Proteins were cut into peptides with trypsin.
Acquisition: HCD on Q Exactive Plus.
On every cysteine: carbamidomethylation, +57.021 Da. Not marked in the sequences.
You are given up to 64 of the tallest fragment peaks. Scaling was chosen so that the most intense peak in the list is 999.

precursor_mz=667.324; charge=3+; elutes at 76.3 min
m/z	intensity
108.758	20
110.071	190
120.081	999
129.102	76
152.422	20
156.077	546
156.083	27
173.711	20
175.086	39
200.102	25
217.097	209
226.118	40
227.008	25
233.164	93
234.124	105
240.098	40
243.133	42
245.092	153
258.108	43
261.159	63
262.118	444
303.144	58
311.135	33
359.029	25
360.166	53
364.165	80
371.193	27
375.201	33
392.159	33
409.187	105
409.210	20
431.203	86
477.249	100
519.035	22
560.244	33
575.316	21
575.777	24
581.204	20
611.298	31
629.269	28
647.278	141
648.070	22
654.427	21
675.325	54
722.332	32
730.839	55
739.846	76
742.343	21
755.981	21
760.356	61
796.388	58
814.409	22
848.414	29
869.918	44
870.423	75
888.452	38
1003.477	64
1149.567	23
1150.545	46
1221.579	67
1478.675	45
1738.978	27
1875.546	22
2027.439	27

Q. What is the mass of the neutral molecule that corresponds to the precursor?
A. Taking the proton mass 1.00728 off the m/z and then multiplying by 3 gives 1998.950 Da.

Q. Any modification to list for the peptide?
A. No modification to report.

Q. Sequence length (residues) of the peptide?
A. 17 residues in total.

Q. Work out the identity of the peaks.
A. 156.077 is y(1); 303.144 is y(2); 360.166 is y(3); 431.203 is y(4); 560.244 is y(5); 647.278 is y(6); 760.356 is y(7); 888.452 is y(8); 1003.477 is y(9); 1150.545 is y(10); 575.777 is y(10)++; 1221.579 is y(11); 611.298 is y(11)++; 675.325 is y(12)++; 1478.675 is y(13); 739.846 is y(13)++; 796.388 is y(14)++; 869.918 is y(15)++; 262.118 is b(2); 409.187 is b(3); 629.269 is y(6)-H2O; 742.343 is y(7)-H2O; 730.839 is y(13)-H2O++; 245.092 is b(2)-NH3; 392.159 is b(3)-NH3; 234.124 is a(2); 200.102 is internal QA; 233.164 is internal FL-CO; 240.098 is internal EQ-H2O; 243.133 is internal LE; 258.108 is internal EQ; 261.159 is internal FL; 371.193 is internal LEQ; 375.201 is internal NFL; 110.071 is imm(H); 120.081 is imm(F); 870.423 is y(15)++ iso1

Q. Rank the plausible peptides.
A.
1. FNFLEQAFDKLSEAGFH - 99%

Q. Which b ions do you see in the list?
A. b2 and b3.